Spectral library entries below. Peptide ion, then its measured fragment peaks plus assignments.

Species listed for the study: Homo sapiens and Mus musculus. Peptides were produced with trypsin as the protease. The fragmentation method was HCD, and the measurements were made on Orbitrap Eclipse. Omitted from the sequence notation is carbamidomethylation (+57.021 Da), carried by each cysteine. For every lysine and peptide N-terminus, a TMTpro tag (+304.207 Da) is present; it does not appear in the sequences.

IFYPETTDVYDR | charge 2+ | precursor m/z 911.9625
moz=175.119 | intensity=100 | ion=y(1); moz=181.476 | intensity=92; moz=552.278 | intensity=87 | ion=y(4); moz=418.299 | intensity=65 | ion=b(1); moz=1668.798 | intensity=49;
moz=305.215 | intensity=48 | ion=intact tag; moz=390.304 | intensity=47 | ion=a(1); moz=565.367 | intensity=38 | ion=b(2); moz=544.225 | intensity=35 | ion=int(PETTD); moz=1667.795 | intensity=33;
moz=728.430 | intensity=31 | ion=b(3); moz=1096.497 | intensity=28 | ion=y(9) iso1; moz=227.103 | intensity=25 | ion=int(PE); moz=136.076 | intensity=23 | ion=immonium Y; moz=1406.626 | intensity=23;
moz=1095.494 | intensity=20 | ion=y(9); moz=230.170 | intensity=19; moz=1666.793 | intensity=19; moz=1651.779 | intensity=16; moz=328.150 | intensity=15 | ion=int(PET);
moz=436.183 | intensity=14 | ion=y(3)-NH3; moz=371.240 | intensity=14; moz=526.214 | intensity=13; moz=700.436 | intensity=13 | ion=a(3); moz=273.120 | intensity=12 | ion=y(2)-NH3;
moz=451.320 | intensity=12; moz=1650.777 | intensity=12; moz=453.210 | intensity=12 | ion=y(3); moz=870.401 | intensity=12 | ion=y(7) iso1; moz=1259.559 | intensity=11;
moz=869.398 | intensity=11 | ion=y(7); moz=158.092 | intensity=10 | ion=y(1)-NH3; moz=199.108 | intensity=10 | ion=int(PE-CO); moz=310.140 | intensity=9 | ion=int(PET-H2O); moz=1649.774 | intensity=9;
moz=120.081 | intensity=8 | ion=immonium F; moz=290.146 | intensity=8 | ion=y(2); moz=919.479 | intensity=8; moz=537.372 | intensity=8 | ion=a(2); moz=318.130 | intensity=7 | ion=int(TTD);
moz=667.304 | intensity=7 | ion=y(5); moz=233.180 | intensity=7; moz=419.258 | intensity=7; moz=1594.753 | intensity=7; moz=1623.765 | intensity=6;
moz=411.188 | intensity=6; moz=643.293 | intensity=6 | ion=int(PETTDV); moz=921.382 | intensity=6; moz=1258.563 | intensity=6 | ion=y(10); moz=508.204 | intensity=6;
moz=650.279 | intensity=6 | ion=y(5)-NH3; moz=615.300 | intensity=6; moz=547.317 | intensity=6; moz=235.144 | intensity=6; moz=1405.627 | intensity=6 | ion=y(11);
moz=279.098 | intensity=6 | ion=int(YD); moz=1648.789 | intensity=6; moz=1662.786 | intensity=5; moz=707.289 | intensity=5; moz=679.431 | intensity=5;
moz=1032.565 | intensity=5; moz=213.087 | intensity=5; moz=283.144 | intensity=5; moz=1576.735 | intensity=5; moz=580.362 | intensity=5;
moz=1607.751 | intensity=4; moz=215.103 | intensity=4 | ion=int(DV); moz=645.425 | intensity=4; moz=954.522 | intensity=4 | ion=b(5); moz=490.295 | intensity=4;
moz=1004.565 | intensity=4; moz=300.119 | intensity=4 | ion=int(TTD-H2O); moz=1272.647 | intensity=4; moz=775.423 | intensity=4; moz=1079.471 | intensity=4;
moz=187.108 | intensity=4 | ion=int(DV-CO); moz=728.383 | intensity=4; moz=778.359 | intensity=4; moz=646.386 | intensity=4; moz=1665.796 | intensity=4;
moz=625.282 | intensity=4; moz=393.177 | intensity=4; moz=248.194 | intensity=4; moz=304.230 | intensity=4; moz=417.198 | intensity=4 | ion=int(TTDV);
moz=1519.710 | intensity=4; moz=1493.678 | intensity=4; moz=535.251 | intensity=3 | ion=y(4)-NH3; moz=255.109 | intensity=3; moz=500.199 | intensity=3;
moz=316.151 | intensity=3 | ion=int(TDV); moz=607.274 | intensity=3; moz=274.103 | intensity=3; moz=236.185 | intensity=3; moz=471.275 | intensity=3;
moz=248.124 | intensity=3; moz=185.092 | intensity=3; moz=447.172 | intensity=3 | ion=int(ETTD); moz=261.123 | intensity=3 | ion=int(YP); moz=901.466 | intensity=3
Conf.: 99%

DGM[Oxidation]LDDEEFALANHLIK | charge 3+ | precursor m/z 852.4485
moz=181.474 | intensity=100; moz=181.480 | intensity=64; moz=451.320 | intensity=58 | ion=y(1); moz=564.404 | intensity=31 | ion=y(2); moz=694.409 | intensity=21;
moz=120.081 | intensity=18 | ion=immonium F; moz=677.488 | intensity=18 | ion=y(3); moz=649.348 | intensity=18; moz=624.299 | intensity=16 | ion=b(3); moz=305.214 | intensity=16 | ion=intact tag;
moz=274.187 | intensity=15; moz=1161.522 | intensity=14 | ion=b(8)-CH4SO; moz=420.241 | intensity=13 | ion=b(1); moz=878.530 | intensity=13; moz=831.451 | intensity=11;
moz=967.432 | intensity=11 | ion=b(6); moz=807.493 | intensity=10; moz=849.460 | intensity=10; moz=452.283 | intensity=10; moz=230.170 | intensity=10;
moz=233.180 | intensity=9; moz=788.409 | intensity=9 | ion=b(5)-CH4SO; moz=814.548 | intensity=9 | ion=y(4); moz=175.119 | intensity=8; moz=1225.522 | intensity=8 | ion=b(8);
moz=903.436 | intensity=7 | ion=b(6)-CH4SO; moz=565.366 | intensity=7; moz=136.075 | intensity=7; moz=508.341 | intensity=7; moz=245.076 | intensity=7;
moz=578.311 | intensity=7; moz=1035.513 | intensity=7; moz=904.474 | intensity=7; moz=751.435 | intensity=7; moz=450.316 | intensity=6;
moz=843.451 | intensity=6; moz=737.382 | intensity=6 | ion=b(4); moz=1030.510 | intensity=6; moz=560.301 | intensity=6 | ion=b(3)-CH4SO; moz=1379.626 | intensity=6 | ion=b(10)-CH4SO;
moz=613.264 | intensity=6; moz=763.429 | intensity=6; moz=876.564 | intensity=6; moz=565.297 | intensity=5; moz=928.582 | intensity=5 | ion=y(5);
moz=911.562 | intensity=5 | ion=y(5)-NH3; moz=1308.584 | intensity=5 | ion=b(9)-CH4SO; moz=284.124 | intensity=5; moz=762.432 | intensity=5; moz=742.437 | intensity=5;
moz=641.396 | intensity=5; moz=475.214 | intensity=5; moz=1144.630 | intensity=5; moz=1096.474 | intensity=5 | ion=b(7); moz=935.916 | intensity=5;
moz=436.230 | intensity=5 | ion=int(LANH); moz=477.264 | intensity=5 | ion=b(2); moz=516.743 | intensity=4; moz=999.628 | intensity=4 | ion=y(6); moz=388.289 | intensity=4;
moz=1439.745 | intensity=4; moz=197.128 | intensity=4; moz=728.427 | intensity=4; moz=1073.589 | intensity=4; moz=1075.328 | intensity=4;
moz=1154.582 | intensity=4; moz=1135.002 | intensity=4; moz=407.777 | intensity=4 | ion=y(4) 2+; moz=1558.699 | intensity=4; moz=948.534 | intensity=4;
moz=327.131 | intensity=4; moz=374.121 | intensity=4 | ion=int(DEE); moz=1133.523 | intensity=4; moz=244.269 | intensity=4; moz=342.094 | intensity=4;
moz=673.383 | intensity=4 | ion=b(4)-CH4SO; moz=235.083 | intensity=4; moz=306.120 | intensity=4; moz=588.266 | intensity=4; moz=185.128 | intensity=4;
moz=722.815 | intensity=4; moz=120.083 | intensity=4; moz=285.117 | intensity=4; moz=374.234 | intensity=4; moz=258.145 | intensity=4;
moz=1155.114 | intensity=4; moz=443.140 | intensity=3; moz=213.086 | intensity=3; moz=347.540 | intensity=3; moz=227.066 | intensity=3;
moz=175.246 | intensity=3; moz=178.516 | intensity=3; moz=142.587 | intensity=3; moz=194.346 | intensity=3; moz=143.221 | intensity=3;
moz=151.066 | intensity=3; moz=159.113 | intensity=2; moz=144.825 | intensity=2; moz=121.434 | intensity=2; moz=120.078 | intensity=2
Conf.: 99%